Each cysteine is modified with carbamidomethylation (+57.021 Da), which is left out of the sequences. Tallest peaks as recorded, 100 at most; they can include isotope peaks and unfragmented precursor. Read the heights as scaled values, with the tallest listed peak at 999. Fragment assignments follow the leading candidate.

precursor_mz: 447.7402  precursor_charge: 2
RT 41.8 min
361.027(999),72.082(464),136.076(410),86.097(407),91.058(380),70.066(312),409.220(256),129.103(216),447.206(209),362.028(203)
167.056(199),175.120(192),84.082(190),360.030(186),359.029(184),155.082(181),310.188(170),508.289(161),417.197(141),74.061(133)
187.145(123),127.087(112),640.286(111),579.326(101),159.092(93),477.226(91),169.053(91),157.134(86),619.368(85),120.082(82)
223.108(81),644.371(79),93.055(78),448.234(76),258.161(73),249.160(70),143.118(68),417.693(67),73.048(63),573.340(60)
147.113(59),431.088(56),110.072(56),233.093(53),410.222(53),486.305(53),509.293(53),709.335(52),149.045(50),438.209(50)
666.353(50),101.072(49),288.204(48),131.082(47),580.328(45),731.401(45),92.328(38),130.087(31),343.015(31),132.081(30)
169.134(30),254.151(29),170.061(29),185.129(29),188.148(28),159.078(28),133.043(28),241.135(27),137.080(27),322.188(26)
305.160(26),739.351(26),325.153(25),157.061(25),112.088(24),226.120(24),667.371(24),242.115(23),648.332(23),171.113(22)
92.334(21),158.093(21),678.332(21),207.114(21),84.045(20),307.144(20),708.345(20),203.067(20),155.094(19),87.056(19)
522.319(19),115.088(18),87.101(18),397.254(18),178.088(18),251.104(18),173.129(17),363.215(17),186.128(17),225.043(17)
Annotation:
70.07: immonium P
74.06: immonium T
86.10: immonium L/I
87.10: immonium L/I+i
112.09: immonium R-17
136.08: immonium Y
137.08: immonium Y+i
158.09: y1-17
175.12: y1
223.11: a2
233.09: b2-18
251.10: b2
288.20: y2
486.31: y4
573.34: y5
644.37: y6
731.40: y7
Candidates:
- YSASPTLR | 99%
Calculated mass: 893.4607 Da
Matched intensity: 22%
Bonds covered: 6 of 7
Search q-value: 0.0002
Protein's organism: Mus musculus
Order not fixed by the main ion series: P5-T6

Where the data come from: The sample derives from Mus musculus. Sample conditions: strain: EL4; tumor type: T cell lymphoma; extract: membrane-enriched fraction. The digestion used trypsin. The peptide ions were fragmented by HCD; the mass spectrometer was Q Exactive.